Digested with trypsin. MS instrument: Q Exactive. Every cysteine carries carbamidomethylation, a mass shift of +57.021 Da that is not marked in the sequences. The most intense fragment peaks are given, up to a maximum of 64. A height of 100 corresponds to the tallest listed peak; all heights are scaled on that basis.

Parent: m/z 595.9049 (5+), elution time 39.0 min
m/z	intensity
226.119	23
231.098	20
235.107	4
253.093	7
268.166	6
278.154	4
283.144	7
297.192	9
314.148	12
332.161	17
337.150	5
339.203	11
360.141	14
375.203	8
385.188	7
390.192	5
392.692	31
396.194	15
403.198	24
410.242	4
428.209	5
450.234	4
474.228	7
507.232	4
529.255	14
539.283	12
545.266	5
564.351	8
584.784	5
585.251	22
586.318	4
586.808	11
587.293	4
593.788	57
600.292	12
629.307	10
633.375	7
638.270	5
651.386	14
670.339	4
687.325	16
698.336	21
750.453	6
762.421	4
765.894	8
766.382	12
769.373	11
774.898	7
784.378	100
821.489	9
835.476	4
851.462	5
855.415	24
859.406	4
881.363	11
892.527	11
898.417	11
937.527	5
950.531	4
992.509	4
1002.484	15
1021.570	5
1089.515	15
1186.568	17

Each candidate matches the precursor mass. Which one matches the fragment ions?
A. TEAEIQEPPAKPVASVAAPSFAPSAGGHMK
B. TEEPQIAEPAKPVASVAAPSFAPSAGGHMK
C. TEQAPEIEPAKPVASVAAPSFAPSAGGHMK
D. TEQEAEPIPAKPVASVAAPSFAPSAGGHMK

TEEPQIAEPAKPVASVAAPSFAPSAGGHMK, listed as B.

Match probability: 99%
Interpreted peaks:
* 226.119 = PQ internal
* 231.098 = b2
* 235.107 = SF internal
* 268.166 = PVA internal
* 278.154 = y2
* 297.192 = PAK internal
* 314.148 = PSF-H2O internal
* 332.161 = PSF internal
* 339.203 = PQI internal
* 360.141 = b3
* 392.692 = y8^2+
* 396.194 = y12^3+
* 403.198 = APSF internal
* 410.242 = PQIA internal
* 428.209 = y9^2+
* 507.232 = PSAGGH internal
* 529.255 = y5
* 539.283 = PQIAE internal
* 545.266 = y11^2+
* 564.351 = PAKPVA internal
* 584.784 = y12-H2O^2+
* 585.251 = b5
* 593.788 = y12^2+
* 600.292 = y6
* 629.307 = y13^2+
* 670.339 = a6
* 687.325 = y7
* 698.336 = b6
* 765.894 = b15-H2O^2+
* 769.373 = b7
* 774.898 = b15^2+
* 784.378 = y8
* 855.415 = y9
* 898.417 = b8
* 992.509 = precursor^3+
* 1002.484 = y10
* 1089.515 = y11
* 1186.568 = y12